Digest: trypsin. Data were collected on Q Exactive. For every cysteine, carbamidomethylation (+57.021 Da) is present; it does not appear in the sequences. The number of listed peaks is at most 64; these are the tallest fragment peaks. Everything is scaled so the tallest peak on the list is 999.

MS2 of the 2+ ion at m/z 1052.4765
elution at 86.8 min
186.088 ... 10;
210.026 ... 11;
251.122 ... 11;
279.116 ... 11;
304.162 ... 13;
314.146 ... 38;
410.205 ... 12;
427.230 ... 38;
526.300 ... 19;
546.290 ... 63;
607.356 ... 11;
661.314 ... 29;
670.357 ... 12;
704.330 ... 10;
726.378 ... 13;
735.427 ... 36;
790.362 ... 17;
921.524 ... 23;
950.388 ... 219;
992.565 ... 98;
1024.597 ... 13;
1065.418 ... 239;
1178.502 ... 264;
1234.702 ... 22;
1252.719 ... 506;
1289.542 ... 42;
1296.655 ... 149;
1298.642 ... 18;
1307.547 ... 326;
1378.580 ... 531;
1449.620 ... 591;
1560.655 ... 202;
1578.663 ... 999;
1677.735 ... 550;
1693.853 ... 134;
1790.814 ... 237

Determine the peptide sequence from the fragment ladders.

The precursor ion at m/z 1052.4765 carries charge 2+, so its neutral mass is 2102.938 Da.

y ladder, read from the C-terminal end, beginning with water plus a proton (19.018):
y2 304.162: +285.144 = tentatively E + R, or V + W, order unknown
y4 546.290: +242.128 = tentatively E + L/I, or K + N, order unknown
y5 661.314: +115.024 = D
y6 790.362: +129.048 = tentatively E
y7 950.388: +160.026 = C(+57.02)
y8 1065.418: +115.030 = D
y9 1178.502: +113.084 = L/I
y10 1307.547: +129.045 = E
y11 1378.580: +71.033 = A
y12 1449.620: +71.040 = A
y13 1578.663: +129.043 = E
y14 1677.735: +99.072 = V
y15 1790.814: +113.079 = L/I
From the last y ion to the intact peptide (MH+): 313.13 = a gap that this step does not resolve

b series read N-terminus first; origin at a proton (1.007):
b2 186.088: +185.081 = tentatively A + N, or G + Q, order unknown
b3 314.146: +128.058 = Q
b4 427.230: +113.084 = L/I
b5 526.300: +99.070 = V
b7 726.378: +200.078 = tentatively A + E, order unknown

What the steps support is [185.081 Da]QLVEAAELDC[129.048 Da]D[242.128 Da][285.144 Da]; they leave the rest open. Leu and Ile weigh the same, so both are written L.

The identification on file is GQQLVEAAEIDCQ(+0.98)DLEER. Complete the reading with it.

The gap of 185.081 is GQ, calculated 185.080.
The gap of 129.048 is Q(+0.98), calculated 129.043.
The gap of 242.128 is LE, calculated 242.127.
The gap of 285.144 is ER, calculated 285.144.
Calculated mass 2102.943 Da; observed 2102.938 Da.

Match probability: 99%
Interpreted peaks: 1578.663 y13, 1449.620 y12, 1677.735 y14, 1378.580 y11, 1307.547 y10, 1178.502 y9, 1065.418 y8, 1790.814 y15, 950.388 y7, 1560.655 y13-H2O, 546.290 y4, 1289.542 y10-H2O, 427.230 b4, 314.146 b3, 661.314 y5, 526.300 b5, 790.362 y6, 726.378 b7, 304.162 y2, 410.205 b4-NH3, 186.088 b2